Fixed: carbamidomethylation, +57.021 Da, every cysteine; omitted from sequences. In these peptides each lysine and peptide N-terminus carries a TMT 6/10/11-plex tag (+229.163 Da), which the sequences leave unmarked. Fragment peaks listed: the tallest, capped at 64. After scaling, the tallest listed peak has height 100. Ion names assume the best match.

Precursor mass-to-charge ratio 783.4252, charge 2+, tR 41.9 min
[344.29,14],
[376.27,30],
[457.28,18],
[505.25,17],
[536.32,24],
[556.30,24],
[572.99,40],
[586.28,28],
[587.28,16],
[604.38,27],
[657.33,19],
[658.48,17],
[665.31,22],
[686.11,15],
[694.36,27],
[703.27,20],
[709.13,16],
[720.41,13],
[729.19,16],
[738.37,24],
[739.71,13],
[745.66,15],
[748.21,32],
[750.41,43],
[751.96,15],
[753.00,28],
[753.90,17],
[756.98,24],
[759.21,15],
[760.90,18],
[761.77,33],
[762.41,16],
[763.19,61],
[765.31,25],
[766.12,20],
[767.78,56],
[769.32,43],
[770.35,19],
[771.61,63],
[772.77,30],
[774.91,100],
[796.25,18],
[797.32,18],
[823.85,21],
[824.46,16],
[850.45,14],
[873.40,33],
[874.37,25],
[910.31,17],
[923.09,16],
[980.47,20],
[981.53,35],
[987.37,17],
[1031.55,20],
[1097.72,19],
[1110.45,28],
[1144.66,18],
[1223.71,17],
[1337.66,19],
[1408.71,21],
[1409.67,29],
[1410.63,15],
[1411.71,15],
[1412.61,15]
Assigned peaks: [(376.27, "y1"), (536.32, "y2"), (665.31, "y3"), (796.25, "y4"), (980.47, "y6"), (344.29, "b1"), (457.28, "b2"), (586.28, "b3"), (657.33, "b4")]
Candidate: NIEALMECK (prob. 99%)
Modified residues: only the fixed ones | Theoretical neutral mass: 1564.8359 Da | Precursor error: -0.0 ppm | Explained intensity: 12% | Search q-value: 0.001 | Source protein: PHD finger protein 3 (Phf3, B2RQG2)

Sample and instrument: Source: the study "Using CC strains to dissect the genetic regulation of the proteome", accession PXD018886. The sample derives from Mus musculus. Sample conditions: material: liver; strain: Collaborative Cross inbred strains (mixed); mixed: 10 Collaborative Cross mice of both sexes plus pooled reference channel. The protein sample was treated with trypsin for digestion. Instrument: Orbitrap Fusion Lumos, CID. Fragment tolerance: 0.5 m/z.